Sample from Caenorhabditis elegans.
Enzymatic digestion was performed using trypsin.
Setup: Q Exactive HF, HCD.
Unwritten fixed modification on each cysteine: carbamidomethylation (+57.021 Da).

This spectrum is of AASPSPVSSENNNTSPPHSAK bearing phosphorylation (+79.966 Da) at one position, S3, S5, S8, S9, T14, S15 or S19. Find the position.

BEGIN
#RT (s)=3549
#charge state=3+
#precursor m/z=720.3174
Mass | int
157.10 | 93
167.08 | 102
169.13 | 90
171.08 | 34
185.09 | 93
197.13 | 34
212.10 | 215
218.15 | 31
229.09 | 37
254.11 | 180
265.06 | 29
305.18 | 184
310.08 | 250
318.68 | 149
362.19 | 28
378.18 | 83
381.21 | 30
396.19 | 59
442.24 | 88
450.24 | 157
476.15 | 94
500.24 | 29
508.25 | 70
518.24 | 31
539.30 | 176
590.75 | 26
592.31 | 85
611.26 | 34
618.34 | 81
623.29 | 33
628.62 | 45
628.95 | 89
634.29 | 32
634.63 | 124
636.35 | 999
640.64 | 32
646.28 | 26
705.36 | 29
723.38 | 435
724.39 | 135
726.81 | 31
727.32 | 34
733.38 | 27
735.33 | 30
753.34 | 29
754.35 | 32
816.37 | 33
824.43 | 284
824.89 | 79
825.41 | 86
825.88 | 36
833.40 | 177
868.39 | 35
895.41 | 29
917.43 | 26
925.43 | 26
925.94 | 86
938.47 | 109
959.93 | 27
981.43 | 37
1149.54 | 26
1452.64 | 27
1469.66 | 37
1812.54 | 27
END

The modification resides on S3; written in full, AAS[Phospho]PSPVSSENNNTSPPHSAK. Agreement with b3 at 310.08 and y18^2 at 925.43 is found for S3 but not for S5. S3 accounts for b3 at 310.08, y16^2 at 833.40 and y14 at 1469.66, which S8 cannot do. With the modification on S3 there is a fit to b3 at 310.08, y16^2 at 833.40 and y14 at 1469.66; with it on S9 there is not.

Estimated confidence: 0.98
Interpreted peaks:
m/z 218.15: y2
m/z 305.18: y3
m/z 442.24: y4
m/z 539.30: y5
m/z 636.35: y6
m/z 318.68: y6^2
m/z 723.38: y7
m/z 362.19: y7^2
m/z 824.43: y8
m/z 938.47: y9
m/z 1469.66: y14
m/z 735.33: y14^2
m/z 833.40: y16^2
m/z 925.43: y18^2
m/z 310.08: b3
m/z 618.34: y6-18
m/z 705.36: y7-18
m/z 518.24: y10-17^2
m/z 1149.54: y11-17
m/z 1452.64: y14-17
m/z 726.81: y14-17^2
m/z 824.89: y16-17^2
m/z 868.39: y17-17^2
m/z 212.10: b3-98
m/z 396.19: b5-98
m/z 476.15: b5-18
m/z 592.31: b7-98
m/z 895.41: b10-98
m/z 157.10: PS-28 internal
m/z 167.08: PS-18 internal
m/z 169.13: PV-28 internal
m/z 185.09: PS internal
m/z 197.13: PV internal
m/z 229.09: NN internal
m/z 265.06: S[Phospho]P internal
m/z 381.21: PSPV internal
m/z 500.24: PVSSE internal